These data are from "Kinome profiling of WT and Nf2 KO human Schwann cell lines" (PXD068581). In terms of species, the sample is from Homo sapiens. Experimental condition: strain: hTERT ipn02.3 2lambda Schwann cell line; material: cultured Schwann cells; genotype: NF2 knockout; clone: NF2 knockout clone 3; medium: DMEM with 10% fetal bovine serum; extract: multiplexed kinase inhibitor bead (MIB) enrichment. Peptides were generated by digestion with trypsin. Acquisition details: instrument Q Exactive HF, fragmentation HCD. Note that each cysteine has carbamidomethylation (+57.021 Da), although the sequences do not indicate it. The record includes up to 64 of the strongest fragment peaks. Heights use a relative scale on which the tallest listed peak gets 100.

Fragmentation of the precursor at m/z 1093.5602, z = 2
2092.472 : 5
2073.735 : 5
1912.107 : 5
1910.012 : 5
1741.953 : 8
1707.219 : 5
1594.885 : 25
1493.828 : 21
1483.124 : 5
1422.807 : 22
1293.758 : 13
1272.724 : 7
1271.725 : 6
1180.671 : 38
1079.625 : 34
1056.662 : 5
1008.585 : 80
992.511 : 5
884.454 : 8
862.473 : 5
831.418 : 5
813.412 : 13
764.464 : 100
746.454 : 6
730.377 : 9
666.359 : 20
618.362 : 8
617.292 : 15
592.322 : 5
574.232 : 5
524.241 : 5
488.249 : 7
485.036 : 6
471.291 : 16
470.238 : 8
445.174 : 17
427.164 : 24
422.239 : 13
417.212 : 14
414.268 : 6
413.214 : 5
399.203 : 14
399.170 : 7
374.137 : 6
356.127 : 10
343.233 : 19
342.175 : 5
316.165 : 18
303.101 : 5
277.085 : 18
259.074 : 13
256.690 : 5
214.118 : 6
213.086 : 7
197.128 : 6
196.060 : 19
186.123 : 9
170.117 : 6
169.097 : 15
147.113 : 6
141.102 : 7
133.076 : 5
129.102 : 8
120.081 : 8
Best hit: EM[Oxidation]PAFTAELTAPFPPVGAPVK - 99%
Modifications: oxidation on M2; Chemical formula: C102H156N22O29S; Monoisotopic mass: 2185.1129 Da; Explained intensity: 73%; Cleavages seen: 15 of 20; Protein: Collagen alpha-1(VIII) chain (COL8A1, P27658); Protein's organism: Homo sapiens; Peptide ends: one end was not made by the enzyme
Identified fragments: 120.081 imm. F; 129.102 y1-H2O; 141.102 int(PA-CO); 147.113 y1; 169.097 int(PA); 197.128 int(PV); 213.086 b2-CH4SO; 259.074 b2-H2O; 277.085 b2; 316.165 int(PAF); 343.233 y3; 356.127 b3-H2O; 374.137 b3; 413.214 int(APFP); 414.268 y4; 417.212 int(PAFT); 422.239 int(PPVGA); 427.164 b4-H2O; 445.174 b4; 471.291 y5; 488.249 int(PAFTA); 574.232 b5-H2O; 617.292 int(PAFTAE); 764.464 y8; 862.473 y17-H2O 2+; 1008.585 y10; 1079.625 y11; 1180.671 y12; 1293.758 y13; 1422.807 y14; 1493.828 y15; 1594.885 y16; 1741.953 y17